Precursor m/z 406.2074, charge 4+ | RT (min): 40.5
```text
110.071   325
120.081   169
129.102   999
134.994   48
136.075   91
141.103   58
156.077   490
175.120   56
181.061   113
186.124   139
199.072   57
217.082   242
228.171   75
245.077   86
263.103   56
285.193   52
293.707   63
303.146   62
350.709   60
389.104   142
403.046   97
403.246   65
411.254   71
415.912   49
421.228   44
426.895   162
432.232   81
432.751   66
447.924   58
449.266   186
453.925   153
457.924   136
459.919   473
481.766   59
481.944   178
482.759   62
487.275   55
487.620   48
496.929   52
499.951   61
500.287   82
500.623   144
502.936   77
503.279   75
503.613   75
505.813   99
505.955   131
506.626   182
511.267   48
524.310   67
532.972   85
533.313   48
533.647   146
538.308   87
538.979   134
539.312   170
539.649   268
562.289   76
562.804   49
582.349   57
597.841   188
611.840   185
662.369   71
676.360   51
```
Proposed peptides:
1) DEVRTGTYRQLFH	99%
PTMs: none | Cleavages seen: 8 of 12 | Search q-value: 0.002 | Measured neutral mass: 1620.800 Da | Residues whose order the peaks leave open: R4-T5, Y8-L11
Fragment assignments:
```text
110.071   325 immonium H
120.081   169 immonium F
129.102   999 unknown
134.994   48 unknown
136.075   91 immonium Y
141.103   58 unknown
156.077   490 y1
175.120   56 unknown
181.061   113 unknown
186.124   139 unknown
199.072   57 unknown
217.082   242 a2
228.171   75 unknown
245.077   86 b2
263.103   56 unknown
285.193   52 unknown
293.707   63 unknown
303.146   62 y2
350.709   60 unknown
389.104   142 unknown
403.046   97 unknown
403.246   65 unknown
411.254   71 unknown
415.912   49 unknown
421.228   44 unknown
426.895   162 y10^3
432.232   81 y6^2
432.751   66 unknown
447.924   58 unknown
449.266   186 unknown
453.925   153 unknown
457.924   136 unknown
459.919   473 y11^3
481.766   59 unknown
481.944   178 unknown
482.759   62 y7^2
487.275   55 unknown
487.620   48 unknown
496.929   52 unknown
499.951   61 unknown
500.287   82 unknown
500.623   144 unknown
502.936   77 y12^3
503.279   75 unknown
503.613   75 unknown
505.813   99 unknown
505.955   131 unknown
506.626   182 unknown
511.267   48 y8^2
524.310   67 unknown
532.972   85 unknown
533.313   48 unknown
533.647   146 unknown
538.308   87 unknown
538.979   134 unknown
539.312   170 unknown
539.649   268 unknown
562.289   76 unknown
562.804   49 unknown
582.349   57 unknown
597.841   188 unknown
611.840   185 unknown
662.369   71 unknown
676.360   51 unknown
```

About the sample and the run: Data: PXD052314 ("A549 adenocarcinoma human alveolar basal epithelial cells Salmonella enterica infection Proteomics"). The study covers Escherichia coli and Homo sapiens. Conditions of this sample: strain: A549; material: cells. Protease treatment was omitted before the peptides were measured. Instrument = Orbitrap Exploris 480; fragmentation = HCD.